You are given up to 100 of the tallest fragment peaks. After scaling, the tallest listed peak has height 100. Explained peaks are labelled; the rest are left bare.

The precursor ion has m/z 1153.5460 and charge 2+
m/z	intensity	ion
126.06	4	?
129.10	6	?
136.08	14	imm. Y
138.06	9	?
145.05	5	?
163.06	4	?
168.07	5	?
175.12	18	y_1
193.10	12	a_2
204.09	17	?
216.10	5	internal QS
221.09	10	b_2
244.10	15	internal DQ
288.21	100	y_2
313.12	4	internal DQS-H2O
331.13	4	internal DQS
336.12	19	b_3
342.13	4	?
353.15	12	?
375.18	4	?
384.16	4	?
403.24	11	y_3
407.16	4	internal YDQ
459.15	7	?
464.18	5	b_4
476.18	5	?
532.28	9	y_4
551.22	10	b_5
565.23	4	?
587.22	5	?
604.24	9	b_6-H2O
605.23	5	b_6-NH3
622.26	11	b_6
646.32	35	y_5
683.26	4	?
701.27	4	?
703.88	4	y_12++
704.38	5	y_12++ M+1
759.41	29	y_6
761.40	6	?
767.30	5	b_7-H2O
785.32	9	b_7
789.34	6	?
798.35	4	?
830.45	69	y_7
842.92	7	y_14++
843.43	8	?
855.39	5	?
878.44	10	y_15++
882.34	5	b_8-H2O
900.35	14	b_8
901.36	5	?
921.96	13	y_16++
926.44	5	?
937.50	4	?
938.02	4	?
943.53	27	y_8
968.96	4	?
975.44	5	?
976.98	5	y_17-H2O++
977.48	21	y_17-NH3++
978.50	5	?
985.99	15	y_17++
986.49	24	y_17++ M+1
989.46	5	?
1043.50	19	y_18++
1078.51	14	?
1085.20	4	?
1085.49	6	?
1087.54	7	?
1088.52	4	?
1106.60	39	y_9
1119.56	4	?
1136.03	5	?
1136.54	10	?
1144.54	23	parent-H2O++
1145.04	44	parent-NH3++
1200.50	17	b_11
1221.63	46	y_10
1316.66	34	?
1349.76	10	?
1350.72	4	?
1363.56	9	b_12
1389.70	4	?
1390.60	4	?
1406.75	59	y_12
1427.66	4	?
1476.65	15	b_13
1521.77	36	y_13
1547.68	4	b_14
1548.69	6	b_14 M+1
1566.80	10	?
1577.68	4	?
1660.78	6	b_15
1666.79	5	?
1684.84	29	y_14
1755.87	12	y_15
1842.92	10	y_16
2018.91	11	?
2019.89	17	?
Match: GYDQSAYDGKDYIALNEDLR [probable, 90%]
Modifications: none
Theoretical neutral mass: 2305.0499 Da
Matched intensity: 74%
Cleavages seen: 17 of 19
Observed mass: 2305.077 Da
Order not shown by the fragments: G1-Y2, G9-K10

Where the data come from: The sample analysed here came from Homo sapiens. The peptide ions were fragmented by HCD.